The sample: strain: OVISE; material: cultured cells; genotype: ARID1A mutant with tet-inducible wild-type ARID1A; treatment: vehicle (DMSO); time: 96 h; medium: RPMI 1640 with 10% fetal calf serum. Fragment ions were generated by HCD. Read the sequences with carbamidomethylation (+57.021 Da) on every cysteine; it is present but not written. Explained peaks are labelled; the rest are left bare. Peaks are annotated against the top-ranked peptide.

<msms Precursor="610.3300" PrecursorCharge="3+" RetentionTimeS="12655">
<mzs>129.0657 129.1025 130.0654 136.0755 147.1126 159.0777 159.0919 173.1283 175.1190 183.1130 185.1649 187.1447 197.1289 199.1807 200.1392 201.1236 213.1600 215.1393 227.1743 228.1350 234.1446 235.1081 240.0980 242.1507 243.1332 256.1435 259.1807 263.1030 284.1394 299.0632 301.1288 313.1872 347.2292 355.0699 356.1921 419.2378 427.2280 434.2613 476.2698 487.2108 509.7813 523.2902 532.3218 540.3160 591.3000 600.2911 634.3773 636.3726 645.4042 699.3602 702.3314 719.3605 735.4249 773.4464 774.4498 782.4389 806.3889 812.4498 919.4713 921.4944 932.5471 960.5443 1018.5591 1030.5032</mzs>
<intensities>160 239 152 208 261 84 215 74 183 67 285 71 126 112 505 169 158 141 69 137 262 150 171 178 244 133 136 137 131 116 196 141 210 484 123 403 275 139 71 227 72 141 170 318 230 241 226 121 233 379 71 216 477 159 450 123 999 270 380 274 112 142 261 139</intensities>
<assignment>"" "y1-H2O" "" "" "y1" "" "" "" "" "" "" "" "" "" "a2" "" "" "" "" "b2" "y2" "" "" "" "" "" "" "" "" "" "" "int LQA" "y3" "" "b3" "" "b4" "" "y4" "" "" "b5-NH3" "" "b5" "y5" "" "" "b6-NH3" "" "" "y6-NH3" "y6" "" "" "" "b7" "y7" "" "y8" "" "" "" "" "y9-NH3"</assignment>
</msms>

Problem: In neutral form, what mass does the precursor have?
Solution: In daltons, 1827.968, from (m/z − 1.00728) × 3.

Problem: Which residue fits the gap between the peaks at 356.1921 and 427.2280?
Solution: The peaks are 71.0359 apart, matching alanine (A) with residue mass 71.0371.

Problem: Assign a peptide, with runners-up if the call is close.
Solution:
1) NLQALLEQLSQDELSK, secure, 99%

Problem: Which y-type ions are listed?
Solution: y1, y2, y3, y4, y5, y6, y7 and y8.